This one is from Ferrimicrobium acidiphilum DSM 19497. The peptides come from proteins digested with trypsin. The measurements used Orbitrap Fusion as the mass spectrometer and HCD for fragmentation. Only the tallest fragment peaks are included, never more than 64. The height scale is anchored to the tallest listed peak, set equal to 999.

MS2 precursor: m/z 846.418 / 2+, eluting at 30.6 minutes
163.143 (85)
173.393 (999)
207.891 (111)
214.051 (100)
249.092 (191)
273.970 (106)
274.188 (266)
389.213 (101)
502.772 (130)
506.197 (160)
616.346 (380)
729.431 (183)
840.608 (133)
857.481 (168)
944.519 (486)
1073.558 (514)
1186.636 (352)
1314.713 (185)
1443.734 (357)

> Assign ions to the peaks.
274.19 (y(2) +VR) | 389.21 (y(3) +D) | 616.35 (y(6) +GAV) | 729.43 (y(7) +L) | 857.48 (y(8) +Q) | 944.52 (y(9) +S) | 1073.56 (y(10) +E) | 1186.64 (y(11) +L) | 1314.71 (y(12) +Q) | 1443.73 (y(13) +E) | 249.09 (b(2) +TM(ox)) | 506.20 (b(4) +EQ)

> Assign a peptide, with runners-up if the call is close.
TM(ox)EQLESQLGAVDVR, very strong, 99%

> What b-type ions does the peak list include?
b2 and b4.

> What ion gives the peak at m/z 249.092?
m/z 249.092 is due to b(2), that is, the first 2 residues (TM), charge 1+.

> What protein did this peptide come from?
General stress protein 69 (yhdN2, A0A0D8FV13), residues 294 to 308.